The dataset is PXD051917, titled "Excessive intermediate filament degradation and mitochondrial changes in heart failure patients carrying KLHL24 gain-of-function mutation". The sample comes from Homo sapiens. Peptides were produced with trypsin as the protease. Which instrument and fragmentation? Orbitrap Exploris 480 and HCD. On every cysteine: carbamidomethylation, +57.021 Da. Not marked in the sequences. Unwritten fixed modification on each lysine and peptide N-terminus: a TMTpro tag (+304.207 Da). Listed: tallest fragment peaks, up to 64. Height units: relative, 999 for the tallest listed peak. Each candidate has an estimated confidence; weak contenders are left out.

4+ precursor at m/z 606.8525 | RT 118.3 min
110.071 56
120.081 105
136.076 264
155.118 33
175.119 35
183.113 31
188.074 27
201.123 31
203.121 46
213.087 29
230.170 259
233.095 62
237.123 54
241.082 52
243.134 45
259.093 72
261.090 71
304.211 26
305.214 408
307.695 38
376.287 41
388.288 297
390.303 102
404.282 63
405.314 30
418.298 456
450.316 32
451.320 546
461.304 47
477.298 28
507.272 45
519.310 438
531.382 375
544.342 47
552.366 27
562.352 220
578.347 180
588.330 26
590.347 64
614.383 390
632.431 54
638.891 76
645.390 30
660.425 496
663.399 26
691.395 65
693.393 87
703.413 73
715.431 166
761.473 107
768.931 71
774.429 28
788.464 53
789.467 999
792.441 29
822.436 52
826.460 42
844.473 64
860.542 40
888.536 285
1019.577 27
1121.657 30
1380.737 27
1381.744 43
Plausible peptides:
1) ILEEVMEKETYK	99%
Modifications: only the fixed ones | Precursor error: +0.2 ppm | Intensity explained: 73% | Bond coverage: 11 of 11 | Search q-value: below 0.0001 | Protein's organism: Homo sapiens | Measured neutral mass: 2423.381 Da | Order not shown by the fragments: none
Marked peaks: 136.076 [imm. Y]; 233.095 [internal-ME-28]; 241.082 [internal-EE-18]; 243.134 [internal-LE]; 259.093 [internal-EE]; 261.090 [internal-ME]; 305.214 [tag ion]; 307.695 [y_2^2+]; 390.303 [a_1]; 418.298 [b_1]; 451.320 [y_1]; 531.382 [b_2]; 544.342 [internal-EK-18]; 562.352 [internal-EK]; 614.383 [y_2]; 632.431 [a_3]; 638.891 [y_5^2+]; 645.390 [internal-KET-18]; 660.425 [b_3]; 663.399 [internal-KET]; 691.395 [internal-EKE]; 693.393 [internal-MEK]; 703.413 [y_6^2+]; 715.431 [y_3]; 761.473 [a_4]; 768.931 [y_7^2+]; 789.467 [b_4]; 792.441 [internal-EKET]; 822.436 [internal-MEKE]; 826.460 [y_4-18]; 844.473 [y_4]; 860.542 [a_5]; 888.536 [b_5]; 1019.577 [b_6]